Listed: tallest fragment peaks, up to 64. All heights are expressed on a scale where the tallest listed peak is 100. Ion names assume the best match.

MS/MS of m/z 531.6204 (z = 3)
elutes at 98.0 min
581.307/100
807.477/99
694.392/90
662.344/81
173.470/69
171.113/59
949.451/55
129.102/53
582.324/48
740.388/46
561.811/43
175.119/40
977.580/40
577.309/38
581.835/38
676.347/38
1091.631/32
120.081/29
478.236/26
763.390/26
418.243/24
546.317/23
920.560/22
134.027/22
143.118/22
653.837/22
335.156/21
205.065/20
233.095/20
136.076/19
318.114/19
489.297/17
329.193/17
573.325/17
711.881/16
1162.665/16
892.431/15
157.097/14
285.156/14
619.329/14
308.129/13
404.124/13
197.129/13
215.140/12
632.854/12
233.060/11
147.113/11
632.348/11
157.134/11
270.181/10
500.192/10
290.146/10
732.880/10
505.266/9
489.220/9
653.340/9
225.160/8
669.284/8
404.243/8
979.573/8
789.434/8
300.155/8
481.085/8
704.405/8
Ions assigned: y1 (175.119), y2 (290.146), y3 (418.243), y4 (581.307), y5 (694.392), y6 (807.477), y6 2+ (404.243), y7 (920.560), y8 (977.580), y8 2+ (489.297), y9 (1091.631), y9 2+ (546.317), y10 (1162.665), y10 2+ (581.835), y11 2+ (662.344), y12 2+ (711.881), y13 2+ (740.388), b2 (171.113), b3 (270.181), y10-NH3 2+ (573.325), y11-H2O 2+ (653.340), y11-NH3 2+ (653.837), a2 (143.118), int(GV-CO) (129.102), int(GV) (157.097), int(C[Carboxymethyl]A-CO) (205.065), int(C[Carboxymethyl]A) (233.060), int(NGL) (285.156), int(GVC[Carboxymethyl]) (318.114), int(C[Carboxymethyl]ANG) (404.124), immonium Y (136.076)
Sequence: LGVC[Carboxymethyl]ANGLLIYKDR [99%]
Formula: C70H117N19O21S | Theoretical neutral mass: 1591.8392 Da | Matched intensity: 60% | Source protein: Band 4.1-like protein 2 (EPB41L2, O43491) | Species: Homo sapiens | Residues whose order the peaks leave open: none
Probable second peptide in the scan: LGEWVGLC[Carboxymethyl]K, 2+, precursor 531.77. Ions: y1 (147.113), b3 (300.155), y2 (308.129), y4 (478.236), y6 (763.390), y7 (892.431), y8 (949.451)

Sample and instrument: Species of origin: Homo sapiens. The protease used was trypsin. Mass spectrometer used: Orbitrap Fusion.